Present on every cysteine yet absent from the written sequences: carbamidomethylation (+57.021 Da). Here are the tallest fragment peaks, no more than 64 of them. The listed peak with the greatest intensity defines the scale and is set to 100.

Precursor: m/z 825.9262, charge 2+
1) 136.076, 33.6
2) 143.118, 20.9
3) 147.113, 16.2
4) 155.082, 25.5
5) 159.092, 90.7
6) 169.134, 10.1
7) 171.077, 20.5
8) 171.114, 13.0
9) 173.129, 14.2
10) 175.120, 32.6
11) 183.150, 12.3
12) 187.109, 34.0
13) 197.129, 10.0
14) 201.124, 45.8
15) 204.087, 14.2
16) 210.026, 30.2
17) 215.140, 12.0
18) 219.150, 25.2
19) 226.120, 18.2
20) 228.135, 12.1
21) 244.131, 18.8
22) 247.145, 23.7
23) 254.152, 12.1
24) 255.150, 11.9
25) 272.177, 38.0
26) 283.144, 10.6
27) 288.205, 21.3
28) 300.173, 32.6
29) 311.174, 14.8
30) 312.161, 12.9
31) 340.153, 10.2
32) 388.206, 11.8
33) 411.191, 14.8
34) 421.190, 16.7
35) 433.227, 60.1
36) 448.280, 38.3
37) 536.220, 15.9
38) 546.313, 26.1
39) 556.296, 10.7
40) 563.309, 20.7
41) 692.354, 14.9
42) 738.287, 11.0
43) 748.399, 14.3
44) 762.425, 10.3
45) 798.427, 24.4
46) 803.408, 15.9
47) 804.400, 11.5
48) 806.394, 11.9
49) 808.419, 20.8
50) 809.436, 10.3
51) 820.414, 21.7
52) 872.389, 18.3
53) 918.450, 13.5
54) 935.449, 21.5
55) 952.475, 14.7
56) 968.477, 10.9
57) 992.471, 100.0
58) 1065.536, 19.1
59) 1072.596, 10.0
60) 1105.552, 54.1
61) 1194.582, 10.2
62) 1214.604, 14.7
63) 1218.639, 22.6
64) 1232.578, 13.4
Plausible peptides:
1. FVWLIGDQEDTTVK | 99%
Elemental formula: C76H115N17O24 | Precursor mass error: +4.7 ppm | Explained intensity: 38% | Backbone bonds with an ion: 10 of 13 | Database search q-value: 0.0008 | Taxon: Homo sapiens | Precursor neutral mass: 1649.838 Da
Fragment annotation: y1 (147.113), Imm-W (159.092), a2 (219.150), b2 (247.145), b3 (433.227), y4 (448.280), b4 (546.313), y5 (563.309), y6 (692.354), y7 (820.414), y8 (935.449), y9 (992.471), y10 (1105.552), y11 (1218.639)

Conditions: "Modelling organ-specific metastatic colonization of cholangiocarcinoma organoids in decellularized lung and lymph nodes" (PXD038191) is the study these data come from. Taxonomy: Homo sapiens. Experimental condition: material: decellularized lung tissue. The peptides result from digestion with trypsin. Fragmentation: HCD; instrument: Orbitrap Fusion Lumos.